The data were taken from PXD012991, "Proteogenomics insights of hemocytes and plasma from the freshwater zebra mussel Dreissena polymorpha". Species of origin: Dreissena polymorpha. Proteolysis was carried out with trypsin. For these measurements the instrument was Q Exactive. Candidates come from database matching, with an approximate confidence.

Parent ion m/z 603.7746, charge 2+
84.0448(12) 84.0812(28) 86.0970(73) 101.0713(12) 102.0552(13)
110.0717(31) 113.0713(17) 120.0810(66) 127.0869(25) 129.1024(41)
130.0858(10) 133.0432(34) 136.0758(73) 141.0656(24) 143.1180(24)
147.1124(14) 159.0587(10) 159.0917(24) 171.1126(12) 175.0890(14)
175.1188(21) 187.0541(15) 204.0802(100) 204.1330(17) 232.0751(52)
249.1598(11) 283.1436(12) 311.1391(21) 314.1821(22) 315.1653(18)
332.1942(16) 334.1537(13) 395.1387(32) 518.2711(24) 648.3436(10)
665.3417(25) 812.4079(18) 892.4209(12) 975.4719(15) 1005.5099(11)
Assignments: Q-17 immonium (84.0448); K-17 immonium (84.0812); Q immonium (101.0713); F immonium (120.0810); y1-18 (129.1024); y1-17 (130.0858); a1 (133.0432); Y immonium (136.0758); y1 (147.1124); W immonium (159.0917); a2 (204.0802); y2 (204.1330); b2 (232.0751); YF-28 internal (283.1436); YF internal (311.1391); y3-18 (314.1821); y3-17 (315.1653); y3 (332.1942); FW internal (334.1537); b3 (395.1387); y4 (518.2711); y5 (665.3417); y6 (812.4079); y7 (975.4719)
Match: C[Carbamidomethyl]AYFFWQGK 99%
Calculated mass: 1205.5328 Da
Intensity explained: 68%
Backbone bonds with an ion: 7 of 8
Protein's organism: Dreissena polymorpha
Precursor neutral mass: 1205.535 Da